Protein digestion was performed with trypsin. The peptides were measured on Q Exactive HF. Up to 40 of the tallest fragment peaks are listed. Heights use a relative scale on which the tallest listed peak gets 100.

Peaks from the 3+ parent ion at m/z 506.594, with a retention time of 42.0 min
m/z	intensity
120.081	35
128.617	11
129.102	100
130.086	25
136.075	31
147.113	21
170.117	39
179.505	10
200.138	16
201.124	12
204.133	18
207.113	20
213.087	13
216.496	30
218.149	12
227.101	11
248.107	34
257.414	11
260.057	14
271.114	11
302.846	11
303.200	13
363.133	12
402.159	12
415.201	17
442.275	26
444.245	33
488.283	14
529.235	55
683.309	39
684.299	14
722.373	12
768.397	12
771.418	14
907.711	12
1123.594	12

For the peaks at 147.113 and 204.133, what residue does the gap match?
The difference is 57.020, which corresponds to glycine (G), residue mass 57.021.

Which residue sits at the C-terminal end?
Lysine, i.e. K.

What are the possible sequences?
REENPGISFGQVGK
ID confidence: 99%

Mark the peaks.
imm(F) 120.08
y(1)-H2O 129.10
y(1)-NH3 130.09
y(1) 147.11
y(2) 204.13
y(3) 303.20
b(3) 415.20
y(5) 488.28
b(4) 529.24
b(6) 683.31
y(7) 722.37

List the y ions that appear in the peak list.
y1, y2, y3, y5 and y7.

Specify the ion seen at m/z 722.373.
That peak, m/z 722.373, is y(7): the last 7 residues (SFGQVGK), charge 1+.

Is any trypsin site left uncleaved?
1 in total, after R1.